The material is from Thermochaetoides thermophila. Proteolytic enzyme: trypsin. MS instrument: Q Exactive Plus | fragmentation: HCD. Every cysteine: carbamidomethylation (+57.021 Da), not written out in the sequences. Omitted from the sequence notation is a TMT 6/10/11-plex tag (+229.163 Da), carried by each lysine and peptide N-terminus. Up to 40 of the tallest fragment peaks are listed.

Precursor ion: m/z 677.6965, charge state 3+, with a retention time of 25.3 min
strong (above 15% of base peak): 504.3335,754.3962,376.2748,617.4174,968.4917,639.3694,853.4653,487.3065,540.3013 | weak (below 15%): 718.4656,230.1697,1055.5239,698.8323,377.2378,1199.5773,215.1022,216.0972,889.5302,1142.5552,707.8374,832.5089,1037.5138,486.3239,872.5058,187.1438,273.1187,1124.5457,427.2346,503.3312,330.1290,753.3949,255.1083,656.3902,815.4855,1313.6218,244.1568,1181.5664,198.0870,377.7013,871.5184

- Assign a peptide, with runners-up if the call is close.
  FYVDVDSSGNTLQK (99%)

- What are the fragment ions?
  376.2748: y1, 504.3335: y2, 617.4174: y3, 718.4656: y4, 832.5089: y5, 889.5302: y6, 377.2378: b1, 540.3013: b2, 639.3694: b3, 754.3962: b4, 853.4653: b5, 968.4917: b6, 1055.5239: b7, 1142.5552: b8, 1199.5773: b9, 1313.6218: b10, 486.3239: y2-H2O, 487.3065: y2-NH3, 244.1568: y2-NH3^2+, 815.4855: y5-NH3, 871.5184: y6-H2O, 872.5058: y6-NH3, 1037.5138: b7-H2O, 1124.5457: b8-H2O, 1181.5664: b9-H2O, 198.0870: internal NT-H2O, 215.1022: internal VD, 216.0972: internal NT, 255.1083: internal GNT-H2O, 273.1187: internal GNT, 330.1290: internal DVD, 230.1697: intact tag

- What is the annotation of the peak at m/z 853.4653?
  m/z 853.4653 = b5; the first 5 residues (FYVDV), charge 1+.

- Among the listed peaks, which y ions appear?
  y1, y2, y3, y4, y5 and y6.